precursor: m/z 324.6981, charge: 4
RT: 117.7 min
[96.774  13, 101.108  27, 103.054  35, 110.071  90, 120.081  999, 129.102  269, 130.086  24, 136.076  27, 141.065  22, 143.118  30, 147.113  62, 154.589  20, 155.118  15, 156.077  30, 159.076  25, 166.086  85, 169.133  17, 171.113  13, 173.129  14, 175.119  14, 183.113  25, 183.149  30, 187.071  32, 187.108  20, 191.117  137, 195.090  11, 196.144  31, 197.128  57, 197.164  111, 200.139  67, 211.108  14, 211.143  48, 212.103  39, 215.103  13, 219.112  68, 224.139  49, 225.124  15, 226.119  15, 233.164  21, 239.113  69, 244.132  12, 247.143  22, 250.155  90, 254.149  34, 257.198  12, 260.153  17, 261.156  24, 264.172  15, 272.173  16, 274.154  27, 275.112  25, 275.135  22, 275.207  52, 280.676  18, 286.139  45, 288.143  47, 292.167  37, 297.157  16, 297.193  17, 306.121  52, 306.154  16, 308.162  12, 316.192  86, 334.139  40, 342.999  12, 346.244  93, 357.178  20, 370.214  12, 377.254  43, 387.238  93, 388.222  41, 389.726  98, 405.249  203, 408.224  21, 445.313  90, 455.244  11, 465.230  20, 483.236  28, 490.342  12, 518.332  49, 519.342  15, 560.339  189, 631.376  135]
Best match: KYLLFADVAKK (confident, 99%)
PTMs: none; Formula: C63H102N14O15; Calculated monoisotopic mass: 1294.7649 Da; Error: -1.2 ppm; Cleavages seen: 9 of 10; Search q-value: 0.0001
Annotation: 147.11 -> y1, 275.21 -> y2, 346.24 -> y3, 445.31 -> y4, 560.34 -> y5, 280.68 -> y5^2+, 631.38 -> y6, 316.19 -> y6^2+, 389.73 -> y7^2+, 260.15 -> y7^3+, 292.17 -> b2, 405.25 -> b3, 518.33 -> b4, 129.10 -> y1-H2O, 130.09 -> y1-NH3, 257.20 -> y2-H2O, 274.15 -> b2-H2O, 275.14 -> b2-NH3, 387.24 -> b3-H2O, 388.22 -> b3-NH3, 101.11 -> a1, 264.17 -> a2, 377.25 -> a3, 490.34 -> a4, 143.12 -> VA-CO internal, 159.08 -> AD-CO internal, 171.11 -> VA internal, 187.07 -> AD internal, 187.11 -> DV-CO internal, 191.12 -> FA-CO internal, 200.14 -> AK internal, 215.10 -> DV internal, 219.11 -> FA internal, 286.14 -> ADV internal, 334.14 -> FAD internal, 357.18 -> ADVA internal, 120.08 -> Imm-F, 136.08 -> Imm-Y

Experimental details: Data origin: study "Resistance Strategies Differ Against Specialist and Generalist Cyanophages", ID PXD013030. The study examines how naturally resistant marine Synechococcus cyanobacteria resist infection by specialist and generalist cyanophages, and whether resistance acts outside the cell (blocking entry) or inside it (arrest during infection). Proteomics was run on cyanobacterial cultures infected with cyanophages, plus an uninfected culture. Proteins extracted in 2% SDC with sonication, reduced, alkylated and digested twice with trypsin, desalted on C18 tips; label-free reverse-phase nanoLC (180 min gradient) on a Q Exactive Plus, positive mode, top-10 HCD. Conditions of this sample: organism: Synechococcus; treatment: cyanophage infection. Protease for the digest: trypsin. Ions fragmented via HCD.